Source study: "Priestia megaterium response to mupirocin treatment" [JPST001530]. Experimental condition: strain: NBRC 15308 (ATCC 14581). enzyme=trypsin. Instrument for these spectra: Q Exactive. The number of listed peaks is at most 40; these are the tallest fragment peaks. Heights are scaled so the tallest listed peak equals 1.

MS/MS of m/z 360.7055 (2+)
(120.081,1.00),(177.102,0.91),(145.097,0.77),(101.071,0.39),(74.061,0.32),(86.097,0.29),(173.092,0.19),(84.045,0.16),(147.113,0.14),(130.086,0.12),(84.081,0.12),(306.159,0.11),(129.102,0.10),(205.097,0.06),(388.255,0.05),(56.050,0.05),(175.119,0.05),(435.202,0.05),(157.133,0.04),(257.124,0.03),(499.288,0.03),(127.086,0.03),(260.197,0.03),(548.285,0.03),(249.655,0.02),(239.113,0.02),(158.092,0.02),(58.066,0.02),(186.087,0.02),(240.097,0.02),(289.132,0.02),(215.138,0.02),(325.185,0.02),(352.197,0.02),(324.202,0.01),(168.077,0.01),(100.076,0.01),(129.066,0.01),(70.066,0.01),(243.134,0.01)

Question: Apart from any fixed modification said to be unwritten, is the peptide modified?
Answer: None to report.

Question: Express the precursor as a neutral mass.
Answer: Computed: 719.396 Da. Method: (m/z − 1.00728) × 2.

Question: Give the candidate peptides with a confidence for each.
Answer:
  GFQGAIK (95%)

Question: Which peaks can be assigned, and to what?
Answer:
120.081	immonium F
177.102	a2
101.071	immonium Q
86.097	immonium L/I
84.045	immonium Q-17
147.113	y1
130.086	y1-17
84.081	immonium K-17
129.102	y1-18
205.097	b2
388.255	y4
257.124	internal-QGA
499.288	y5-17
260.197	y2
158.092	internal-QG-28
186.087	internal-QG
352.197	precursor-17^2
129.066	internal-GA

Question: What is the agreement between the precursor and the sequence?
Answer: theoretical_mz=360.7056; error=-0.2 ppm.

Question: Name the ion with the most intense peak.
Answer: The peak at m/z 120.081 is assigned to immonium F, which represents the immonium ion of phenylalanine.

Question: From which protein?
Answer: Large ribosomal subunit protein uL3 (rplC, A0A0B6A998), residues 118 to 124.